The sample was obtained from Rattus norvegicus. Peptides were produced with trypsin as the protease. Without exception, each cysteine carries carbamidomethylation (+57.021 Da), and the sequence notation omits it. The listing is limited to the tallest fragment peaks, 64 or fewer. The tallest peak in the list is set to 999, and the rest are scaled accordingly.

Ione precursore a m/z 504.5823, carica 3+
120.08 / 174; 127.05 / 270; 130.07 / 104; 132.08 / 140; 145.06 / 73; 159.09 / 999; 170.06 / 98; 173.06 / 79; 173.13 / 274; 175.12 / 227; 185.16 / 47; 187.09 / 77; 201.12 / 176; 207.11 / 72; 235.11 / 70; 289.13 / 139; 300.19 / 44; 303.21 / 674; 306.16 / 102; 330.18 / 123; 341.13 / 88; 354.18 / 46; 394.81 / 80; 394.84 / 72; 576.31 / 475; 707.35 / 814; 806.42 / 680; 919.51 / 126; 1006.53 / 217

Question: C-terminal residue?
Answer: R = arginine.

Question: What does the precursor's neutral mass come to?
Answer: It is 1510.725 Da, since (m/z − 1.00728) × 3 gives that value.

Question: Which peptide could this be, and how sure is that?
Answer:
- GDWFSIVMASDKR - confident

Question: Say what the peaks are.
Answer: 120.08 [imm(F)], 145.06 [a2], 159.09 [imm(W)], 173.06 [b2], 173.13 [internal-SI-CO], 175.12 [y1], 201.12 [internal-SI], 207.11 [internal-FS-CO], 235.11 [internal-FS], 300.19 [internal-SIV], 303.21 [y2], 341.13 [b3-H2O], 354.18 [y6 2+], 576.31 [y5], 707.35 [y6], 806.42 [y7], 919.51 [y8], 1006.53 [y9]

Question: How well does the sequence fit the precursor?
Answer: A theoretical m/z of 504.5819 puts the error at +0.8 ppm.

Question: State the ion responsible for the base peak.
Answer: The peak at m/z 159.09 is imm(W): the immonium ion of tryptophan.

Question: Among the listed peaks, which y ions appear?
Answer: y1, y2, y5, y6, y7, y8 and y9.

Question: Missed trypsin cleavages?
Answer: No cut occurred after K12, so the count is 1.